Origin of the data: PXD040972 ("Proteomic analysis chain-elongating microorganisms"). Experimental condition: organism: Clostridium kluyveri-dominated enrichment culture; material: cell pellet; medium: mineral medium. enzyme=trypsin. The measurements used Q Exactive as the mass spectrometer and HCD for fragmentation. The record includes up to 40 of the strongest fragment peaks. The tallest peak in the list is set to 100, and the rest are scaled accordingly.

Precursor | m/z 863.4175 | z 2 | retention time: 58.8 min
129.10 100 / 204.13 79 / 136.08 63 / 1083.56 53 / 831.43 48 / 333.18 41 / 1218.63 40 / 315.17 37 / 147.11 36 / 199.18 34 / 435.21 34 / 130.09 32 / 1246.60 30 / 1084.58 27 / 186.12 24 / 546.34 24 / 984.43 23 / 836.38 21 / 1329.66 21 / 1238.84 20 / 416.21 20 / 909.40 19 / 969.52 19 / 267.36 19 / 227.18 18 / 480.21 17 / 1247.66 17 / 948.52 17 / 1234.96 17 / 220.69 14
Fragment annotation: 147.11 is y1+ +K, 204.13 is y2+ +G, 333.18 is y3+ +E, 480.21 is y4+ +M[Oxidation], 227.18 is b2+ +LI, 546.34 is b4+ +YR, 969.52 is b7+ +PYY, 1083.56 is b8+ +N, 129.10 is y1-H2O+, 130.09 is y1-NH3+, 186.12 is y2-H2O+, 315.17 is y3-H2O+, 416.21 is y4-CH4SO+, 1329.66 is b10-CH4SO+, 199.18 is a2+, 831.43 is precursor-CH4SO++, 136.08 is imm. Y
Sequence: LIYRPYYNYM[Oxidation]EGK (very high)
Modifications: oxidation on M10 | Precursor mass error: -1.6 ppm | Share of listed intensity explained: 69% | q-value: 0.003 | Order not shown by the fragments: Y3-R4, P5-Y7